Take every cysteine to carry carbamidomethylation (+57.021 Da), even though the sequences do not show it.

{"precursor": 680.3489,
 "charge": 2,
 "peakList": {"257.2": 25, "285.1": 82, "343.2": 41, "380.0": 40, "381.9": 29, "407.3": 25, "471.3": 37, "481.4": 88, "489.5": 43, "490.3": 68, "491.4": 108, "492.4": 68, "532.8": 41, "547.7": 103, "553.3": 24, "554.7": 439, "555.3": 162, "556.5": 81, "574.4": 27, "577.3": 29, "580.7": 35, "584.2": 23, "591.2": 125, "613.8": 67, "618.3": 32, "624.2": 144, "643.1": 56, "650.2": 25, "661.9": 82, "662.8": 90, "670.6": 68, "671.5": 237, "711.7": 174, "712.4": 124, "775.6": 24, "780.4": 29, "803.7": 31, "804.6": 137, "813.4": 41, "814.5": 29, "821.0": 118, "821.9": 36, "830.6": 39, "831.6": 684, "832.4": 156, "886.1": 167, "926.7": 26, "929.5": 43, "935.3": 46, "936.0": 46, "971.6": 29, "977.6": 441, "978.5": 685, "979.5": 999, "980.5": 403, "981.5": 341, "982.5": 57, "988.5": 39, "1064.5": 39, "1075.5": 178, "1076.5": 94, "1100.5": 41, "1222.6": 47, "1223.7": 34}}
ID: HFSAQVVSDELK (confidence 0.90)
Mods: none
Monoisotopic mass: 1358.6830 Da
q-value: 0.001
Annotation: a2+ 257.2, b2+ 285.1, b5-H2O+ 553.3, y5-NH3+ 574.4, y5+ 591.2, precursor-H2O++ 671.5, y9+ 988.5, y10+ 1075.5, y10+ M+1 1076.5, b10+ 1100.5, y11+ 1222.6, y11+ M+1 1223.7

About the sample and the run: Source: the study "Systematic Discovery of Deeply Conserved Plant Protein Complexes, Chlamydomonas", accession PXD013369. Sample species: Chlamydomonas reinhardtii. Recorded for this sample: run type: fraction series; strain: UTEX 2337 (cell wall-less); material: whole cells; extract: nuclear extract (CelLytic PN kit); method: size exclusion fractionation (BioSep-SEC-s4000), Orbitrap Fusion; fraction: 14. The digest was prepared with trypsin. The fragment scans are low resolution (about ±0.5 m/z).